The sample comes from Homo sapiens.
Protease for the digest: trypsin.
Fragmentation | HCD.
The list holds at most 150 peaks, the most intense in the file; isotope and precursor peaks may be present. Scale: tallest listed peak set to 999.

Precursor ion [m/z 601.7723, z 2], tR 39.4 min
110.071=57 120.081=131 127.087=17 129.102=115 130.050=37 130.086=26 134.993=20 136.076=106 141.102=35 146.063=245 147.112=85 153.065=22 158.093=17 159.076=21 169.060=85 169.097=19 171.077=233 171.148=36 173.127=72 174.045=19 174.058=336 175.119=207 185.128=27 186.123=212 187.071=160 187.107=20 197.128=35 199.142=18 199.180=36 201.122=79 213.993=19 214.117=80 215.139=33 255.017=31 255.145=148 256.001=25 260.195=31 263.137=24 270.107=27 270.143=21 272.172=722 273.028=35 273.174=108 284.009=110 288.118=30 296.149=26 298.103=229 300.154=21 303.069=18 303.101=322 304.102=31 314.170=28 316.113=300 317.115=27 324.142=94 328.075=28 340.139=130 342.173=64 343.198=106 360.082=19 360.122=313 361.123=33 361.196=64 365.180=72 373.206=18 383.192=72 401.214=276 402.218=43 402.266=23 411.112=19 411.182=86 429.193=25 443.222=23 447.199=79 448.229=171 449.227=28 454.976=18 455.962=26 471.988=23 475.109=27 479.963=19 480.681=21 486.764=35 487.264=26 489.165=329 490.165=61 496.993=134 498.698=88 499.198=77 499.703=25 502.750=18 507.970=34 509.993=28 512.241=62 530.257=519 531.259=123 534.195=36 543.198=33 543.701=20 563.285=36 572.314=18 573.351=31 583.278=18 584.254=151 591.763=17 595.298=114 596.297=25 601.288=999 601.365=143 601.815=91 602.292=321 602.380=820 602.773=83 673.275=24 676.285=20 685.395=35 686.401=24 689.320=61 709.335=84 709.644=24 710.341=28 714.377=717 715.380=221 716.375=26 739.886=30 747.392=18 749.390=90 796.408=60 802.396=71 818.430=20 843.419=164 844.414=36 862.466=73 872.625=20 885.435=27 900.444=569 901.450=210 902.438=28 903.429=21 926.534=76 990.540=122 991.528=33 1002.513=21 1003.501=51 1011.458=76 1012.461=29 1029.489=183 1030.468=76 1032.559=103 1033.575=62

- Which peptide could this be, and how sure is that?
  [+42.0106]-MEGELAEEPR 0.99

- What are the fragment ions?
  175.119  y_1 +R
272.172  y_2 +P
401.214  y_3 +E
530.257  y_4 +E
714.377  y_6 +LA
843.419  y_7 +E
900.444  y_8 +G
1029.489  y_9 +E
174.058  b_1 +[+42.0106]-M
303.101  b_2 +E
360.122  b_3 +G
489.165  b_4 +E
158.093  y_1-NH3
255.145  y_2-NH3
512.241  y_4-H2O
583.278  y_5-H2O
146.063  a_1
159.076  int EG-CO
169.060  int EG-H2O
185.128  int LA
187.071  int EG
298.103  int EGE-H2O
300.154  int GEL
314.170  int ELA
316.113  int EGE
273.174  y_2 iso1
304.102  b_2 iso1
317.115  int EGE iso1
361.123  b_3 iso1
402.218  y_3 iso1
490.165  b_4 iso1
531.259  y_4 iso1
715.380  y_6 iso1
901.450  y_8 iso1